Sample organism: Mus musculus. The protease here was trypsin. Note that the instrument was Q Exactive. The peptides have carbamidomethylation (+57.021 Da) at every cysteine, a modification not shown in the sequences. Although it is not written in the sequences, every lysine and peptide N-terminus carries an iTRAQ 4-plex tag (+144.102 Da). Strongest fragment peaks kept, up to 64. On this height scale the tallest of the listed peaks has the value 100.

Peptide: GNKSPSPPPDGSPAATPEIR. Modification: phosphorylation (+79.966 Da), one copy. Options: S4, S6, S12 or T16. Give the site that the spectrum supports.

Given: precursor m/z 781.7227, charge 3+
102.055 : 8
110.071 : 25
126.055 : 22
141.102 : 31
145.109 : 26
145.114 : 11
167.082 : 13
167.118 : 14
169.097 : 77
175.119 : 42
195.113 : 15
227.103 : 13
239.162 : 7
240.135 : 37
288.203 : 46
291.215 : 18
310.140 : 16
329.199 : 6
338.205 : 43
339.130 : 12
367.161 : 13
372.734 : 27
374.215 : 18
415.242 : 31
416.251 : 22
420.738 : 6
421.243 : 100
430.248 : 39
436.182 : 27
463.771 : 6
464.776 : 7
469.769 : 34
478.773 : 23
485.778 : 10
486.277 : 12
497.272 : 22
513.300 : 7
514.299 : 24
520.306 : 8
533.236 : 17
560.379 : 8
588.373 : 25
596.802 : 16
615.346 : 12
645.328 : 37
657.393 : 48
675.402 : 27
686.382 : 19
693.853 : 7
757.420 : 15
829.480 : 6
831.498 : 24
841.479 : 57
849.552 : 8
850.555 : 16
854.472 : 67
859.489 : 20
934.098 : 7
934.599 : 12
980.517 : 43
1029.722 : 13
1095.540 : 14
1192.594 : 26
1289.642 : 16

The modification is located at S12, i.e. GNKSPSPPPDGS(ph)PAATPEIR. S12 accounts for y(6) at 686.382, y(7) at 757.420 and y(8) at 854.472, which T16 cannot do. The fragment evidence, b(6)²⁺ at 430.248, b(7)²⁺ at 478.773 and b(6) at 859.489, agrees with S12 but not with S6. When tested against b(4)²⁺ at 338.205, b(6)²⁺ at 430.248 and b(4) at 675.402, the placement at S12 holds and the placement at S4 does not.

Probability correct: 99%
Fragment ions:
- imm. E, 102.055
- int PA-CO, 141.102
- intact tag, 145.109
- int PP-CO, 167.118
- int PA, 169.097
- y(1), 175.119
- int PP, 195.113
- int PE, 227.103
- int PAA, 240.135
- y(2), 288.203
- int PPD, 310.140
- b(4)-H2O²⁺, 329.199
- b(4)²⁺, 338.205
- int PPDG, 367.161
- b(6)-H2O²⁺, 421.243
- b(6)²⁺, 430.248
- b(7)-H2O²⁺, 469.769
- b(7)²⁺, 478.773
- y(4)-NH3, 497.272
- y(4), 514.299
- a(3), 560.379
- b(3), 588.373
- y(12)-H3PO4²⁺, 596.802
- y(5), 615.346
- y(13)-H3PO4²⁺, 645.328
- b(4)-H2O, 657.393
- b(4), 675.402
- y(6), 686.382
- y(14)-H3PO4²⁺, 693.853
- y(7), 757.420
- a(6), 831.498
- b(6)-H2O, 841.479
- y(8), 854.472
- b(6), 859.489
- y(10)-H3PO4, 980.517
- y(11)-H3PO4, 1095.540
- y(12)-H3PO4, 1192.594
- y(13)-H3PO4, 1289.642